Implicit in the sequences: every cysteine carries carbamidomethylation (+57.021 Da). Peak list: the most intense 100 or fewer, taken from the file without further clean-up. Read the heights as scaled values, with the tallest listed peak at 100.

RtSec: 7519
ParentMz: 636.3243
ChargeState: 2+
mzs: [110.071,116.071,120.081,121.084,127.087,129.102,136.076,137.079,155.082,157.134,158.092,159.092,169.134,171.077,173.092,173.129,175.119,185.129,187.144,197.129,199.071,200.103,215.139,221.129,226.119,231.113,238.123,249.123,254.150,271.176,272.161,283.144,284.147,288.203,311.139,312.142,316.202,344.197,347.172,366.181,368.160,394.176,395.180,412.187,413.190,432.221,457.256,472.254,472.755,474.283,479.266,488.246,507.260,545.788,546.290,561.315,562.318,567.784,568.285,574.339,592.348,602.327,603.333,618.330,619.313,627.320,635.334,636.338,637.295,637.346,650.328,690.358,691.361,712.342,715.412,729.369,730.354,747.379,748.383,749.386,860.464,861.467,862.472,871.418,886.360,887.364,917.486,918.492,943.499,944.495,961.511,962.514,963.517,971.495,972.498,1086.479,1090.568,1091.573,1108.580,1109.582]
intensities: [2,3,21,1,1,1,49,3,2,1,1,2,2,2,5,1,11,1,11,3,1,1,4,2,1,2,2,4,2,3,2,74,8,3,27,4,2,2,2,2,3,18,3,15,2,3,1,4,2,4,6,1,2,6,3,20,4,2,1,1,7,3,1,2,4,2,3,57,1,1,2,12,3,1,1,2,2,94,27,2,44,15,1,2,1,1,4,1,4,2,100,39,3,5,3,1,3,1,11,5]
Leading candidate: YFTLGESWLR [99%]
Chemical formula: C61H86N14O16 | Explained intensity: 82% | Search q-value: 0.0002 | Residues whose order the peaks leave open: none
Annotation:
961.511: y8
747.379: y6
283.144: a2
136.076: immonium Y
860.464: y7
962.514: y8 isotope
311.139: b2
748.383: y6 isotope
120.081: immonium F
561.315: y4
394.176: b3-18
412.187: b3
861.467: y7 isotope
690.358: y5
187.144: int(TL-28)
175.119: y1
1108.580: y9
284.147: a2 isotope
545.788: y9-18^2
1109.582: y9 isotope
249.123: int(FT)
472.254: y8-18^2
562.318: y4 isotope
474.283: y3
943.499: y8-18
215.139: int(TL)
312.142: b2 isotope
963.517: y8 2nd isotope
691.361: y5 isotope
137.079: immonium Y isotope
288.203: y2
395.180: b3-18 isotope
271.176: y2-17
197.129: int(TL-18)
1090.568: y9-18
546.290: y9-18^2 isotope
231.113: int(FT-18)
254.150: int(TLG-18)
944.495: y8-18 isotope
413.190: b3 isotope
159.092: immonium W
730.354: y6-17
729.369: y6-18
507.260: b4-18
221.129: int(FT-28)
627.320: precursor-18^2
272.161: int(TLG)
472.755: y8-18^2 isotope
749.386: y6 2nd isotope
457.256: y3-17
1091.573: y9-18 isotope
862.472: y7 2nd isotope
158.092: y1-17
121.084: immonium F isotope

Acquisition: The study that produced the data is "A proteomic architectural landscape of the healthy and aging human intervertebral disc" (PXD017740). Biological source: Homo sapiens. Conditions of this sample: material: intervertebral disc; extract: 4M guanidine hydrochloride extract, tryptic peptides; fraction: high pH reversed-phase fraction 2. Proteolysis: trypsin. MS instrument: Orbitrap Fusion Lumos | fragmentation: HCD.